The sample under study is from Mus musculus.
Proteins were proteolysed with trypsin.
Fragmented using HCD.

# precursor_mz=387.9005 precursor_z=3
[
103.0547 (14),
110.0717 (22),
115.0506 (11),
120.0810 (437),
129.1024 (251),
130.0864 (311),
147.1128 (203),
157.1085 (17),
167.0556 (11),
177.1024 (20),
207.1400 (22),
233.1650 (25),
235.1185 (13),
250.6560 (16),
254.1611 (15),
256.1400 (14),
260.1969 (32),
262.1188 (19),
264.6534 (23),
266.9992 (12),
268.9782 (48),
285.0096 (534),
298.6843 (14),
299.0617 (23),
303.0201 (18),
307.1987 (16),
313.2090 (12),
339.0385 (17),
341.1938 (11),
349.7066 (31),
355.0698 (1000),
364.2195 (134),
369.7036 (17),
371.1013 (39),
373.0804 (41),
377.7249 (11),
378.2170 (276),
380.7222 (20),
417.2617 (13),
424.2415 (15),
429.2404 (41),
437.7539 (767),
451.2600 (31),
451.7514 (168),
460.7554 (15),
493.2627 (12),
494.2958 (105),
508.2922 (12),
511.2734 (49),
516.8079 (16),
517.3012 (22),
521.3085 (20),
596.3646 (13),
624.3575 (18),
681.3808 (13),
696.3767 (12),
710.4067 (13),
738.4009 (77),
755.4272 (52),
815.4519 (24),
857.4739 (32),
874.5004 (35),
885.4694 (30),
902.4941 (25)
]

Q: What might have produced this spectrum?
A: RRQSLGGFLK, 0.99

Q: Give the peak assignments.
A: 120.0810: imm. F, 129.1024: y1-H2O, 130.0864: y1-NH3, 147.1128: y1, 157.1085: b2++, 256.1400: b4-NH3++, 260.1969: y2, 262.1188: internal GGF, 264.6534: b4++, 313.2090: b2, 341.1938: b6-NH3++, 349.7066: b6++, 369.7036: b7-NH3++, 378.2170: b7++, 424.2415: b3-NH3, 451.7514: b8++, 508.2922: b9++, 511.2734: b4-NH3, 521.3085: y5, 624.3575: b5-NH3, 681.3808: b6-NH3, 738.4009: b7-NH3, 755.4272: b7, 874.5004: a8, 885.4694: b8-NH3, 902.4941: b8

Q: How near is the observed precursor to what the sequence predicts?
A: The error is +1.6 ppm, given a calculated m/z of 387.8999.